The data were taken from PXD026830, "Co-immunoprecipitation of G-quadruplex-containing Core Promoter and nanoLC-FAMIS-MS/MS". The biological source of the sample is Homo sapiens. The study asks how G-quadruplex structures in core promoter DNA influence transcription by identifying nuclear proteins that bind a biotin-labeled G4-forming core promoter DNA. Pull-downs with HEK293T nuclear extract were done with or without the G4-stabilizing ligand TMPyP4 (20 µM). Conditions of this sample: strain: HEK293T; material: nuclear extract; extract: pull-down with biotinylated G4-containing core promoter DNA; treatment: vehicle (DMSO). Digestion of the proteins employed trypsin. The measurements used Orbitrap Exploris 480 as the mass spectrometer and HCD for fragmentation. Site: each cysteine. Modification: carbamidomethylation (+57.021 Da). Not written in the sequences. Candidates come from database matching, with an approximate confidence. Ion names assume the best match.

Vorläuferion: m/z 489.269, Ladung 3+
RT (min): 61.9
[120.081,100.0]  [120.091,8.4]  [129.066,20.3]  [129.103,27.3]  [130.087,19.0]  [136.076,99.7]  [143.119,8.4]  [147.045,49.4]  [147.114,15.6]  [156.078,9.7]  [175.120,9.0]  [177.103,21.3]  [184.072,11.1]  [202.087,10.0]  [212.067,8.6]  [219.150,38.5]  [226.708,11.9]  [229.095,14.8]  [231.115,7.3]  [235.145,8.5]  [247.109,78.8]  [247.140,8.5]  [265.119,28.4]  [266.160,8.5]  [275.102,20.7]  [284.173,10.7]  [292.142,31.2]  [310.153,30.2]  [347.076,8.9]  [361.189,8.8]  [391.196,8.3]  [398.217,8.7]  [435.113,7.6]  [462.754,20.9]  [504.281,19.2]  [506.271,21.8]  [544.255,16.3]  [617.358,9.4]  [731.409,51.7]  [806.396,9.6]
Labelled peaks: 129.103: y1-H2O, 130.087: y1-NH3, 147.114: y1, 212.067: b2-NH3, 229.095: b2, 462.754: y8(2+), 506.271: y4
Top hit: NNLLSPAHIMVEK
Posterior probability: 0.90
Mods: none | Chemical formula: C64H108N18O19S | Calculated monoisotopic mass: 1464.7759 Da | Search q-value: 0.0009 | Protein: RCC1 and BTB domain-containing protein 1 (RCBTB1, Q8NDN9) | Protein's organism: Homo sapiens | Order taken from the database: L3-S5, P6-I9, M10-E12